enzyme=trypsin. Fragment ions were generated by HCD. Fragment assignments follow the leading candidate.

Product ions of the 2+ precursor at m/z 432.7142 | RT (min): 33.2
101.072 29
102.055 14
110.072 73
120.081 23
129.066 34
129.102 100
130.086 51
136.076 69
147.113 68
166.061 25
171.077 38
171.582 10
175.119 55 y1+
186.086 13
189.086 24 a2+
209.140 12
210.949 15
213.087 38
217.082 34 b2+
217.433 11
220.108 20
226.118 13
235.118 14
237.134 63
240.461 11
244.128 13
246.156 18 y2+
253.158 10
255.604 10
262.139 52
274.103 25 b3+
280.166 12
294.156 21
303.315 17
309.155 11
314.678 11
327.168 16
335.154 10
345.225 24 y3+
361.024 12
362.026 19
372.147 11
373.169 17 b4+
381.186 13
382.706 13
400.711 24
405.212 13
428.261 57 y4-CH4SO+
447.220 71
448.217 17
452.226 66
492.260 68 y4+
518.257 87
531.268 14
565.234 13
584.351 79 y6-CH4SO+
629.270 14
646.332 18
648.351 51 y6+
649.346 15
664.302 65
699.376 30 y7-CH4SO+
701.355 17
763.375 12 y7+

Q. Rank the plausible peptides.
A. TDGVM[Oxidation]VAR, 99%

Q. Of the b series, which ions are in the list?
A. b2, b3 and b4.

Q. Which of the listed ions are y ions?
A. y1, y2, y3, y4, y6 and y7.

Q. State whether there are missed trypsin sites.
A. Missed sites: 0.